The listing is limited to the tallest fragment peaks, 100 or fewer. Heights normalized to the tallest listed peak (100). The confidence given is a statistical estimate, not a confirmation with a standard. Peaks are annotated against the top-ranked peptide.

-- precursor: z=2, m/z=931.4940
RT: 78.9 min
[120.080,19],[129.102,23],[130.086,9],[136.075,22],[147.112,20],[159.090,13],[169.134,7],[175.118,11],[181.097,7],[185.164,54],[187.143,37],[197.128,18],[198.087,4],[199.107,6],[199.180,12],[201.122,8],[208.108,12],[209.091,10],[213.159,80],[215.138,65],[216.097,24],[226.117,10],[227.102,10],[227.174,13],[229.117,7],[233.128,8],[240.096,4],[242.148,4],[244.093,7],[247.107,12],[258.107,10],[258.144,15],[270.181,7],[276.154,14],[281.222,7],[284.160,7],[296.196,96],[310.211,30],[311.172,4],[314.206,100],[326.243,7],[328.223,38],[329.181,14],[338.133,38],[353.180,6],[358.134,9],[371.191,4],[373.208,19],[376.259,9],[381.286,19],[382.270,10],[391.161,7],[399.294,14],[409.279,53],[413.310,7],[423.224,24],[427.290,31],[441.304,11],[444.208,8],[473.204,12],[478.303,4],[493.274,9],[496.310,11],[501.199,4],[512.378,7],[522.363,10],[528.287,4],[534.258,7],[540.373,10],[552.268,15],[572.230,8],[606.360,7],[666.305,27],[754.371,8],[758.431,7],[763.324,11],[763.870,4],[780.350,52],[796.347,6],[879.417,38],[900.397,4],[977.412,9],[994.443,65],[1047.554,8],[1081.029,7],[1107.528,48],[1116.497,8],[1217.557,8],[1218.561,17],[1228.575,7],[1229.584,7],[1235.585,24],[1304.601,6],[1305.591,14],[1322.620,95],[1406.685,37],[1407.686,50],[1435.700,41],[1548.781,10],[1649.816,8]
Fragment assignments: 147.112 [y1] | 276.154 [y2] | 423.224 [y3] | 552.268 [y4] | 666.305 [y5] | 780.350 [y6] | 879.417 [y7] | 994.443 [y8] | 1107.528 [y9] | 1235.585 [y10] | 1322.620 [y11] | 1435.700 [y12] | 1548.781 [y13] | 213.159 [b2] | 314.206 [b3] | 427.290 [b4] | 540.373 [b5] | 129.102 [y1-H2O] | 130.086 [y1-NH3] | 258.144 [y2-H2O] | 534.258 [y4-H2O] | 763.324 [y6-NH3] | 977.412 [y8-NH3] | 1218.561 [y10-NH3] | 1304.601 [y11-H2O] | 1305.591 [y11-NH3] | 296.196 [b3-H2O] | 409.279 [b4-H2O] | 522.363 [b5-H2O] | 185.164 [a2] | 399.294 [a4] | 512.378 [a5] | 187.143 [LT-CO internal] | 197.128 [LT-H2O internal] | 198.087 [SQ-H2O internal] | 199.180 [LL-CO internal] | 201.122 [LS internal] | 215.138 [LT internal] | 216.097 [SQ internal] | 227.174 [LL internal] | 229.117 [ID internal] | 242.148 [QI internal] | 244.093 [NE internal] | 310.211 [LTL-H2O internal] | 311.172 [LSQ-H2O internal] | 328.223 [LTL internal] | 329.181 [LSQ internal] | 358.134 [NNE internal] | 391.161 [NEF internal] | 441.304 [LTLL internal] | 444.208 [SQID internal] | 120.080 [Imm-F]
Putative peptide: VLTLLSQIDVNNEFEK
Certainty: 99%
Modifications: none
Molecular formula: C83H136N20O28
Theoretical neutral mass: 1860.9833 Da
Matched intensity: 73%
Bond coverage: 14 of 15
Organism: Mus musculus
Observed mass: 1860.973 Da
Order not fixed by the main ion series: V1-L2

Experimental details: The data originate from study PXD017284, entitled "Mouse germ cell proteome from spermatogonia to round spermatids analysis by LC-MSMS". Source organism: Mus musculus. Recorded for this sample: material: male germ cells; fraction: fraction 3. Peptides were produced with trypsin as the protease. Fragmentation was carried out by HCD, with Q Exactive HF as the instrument.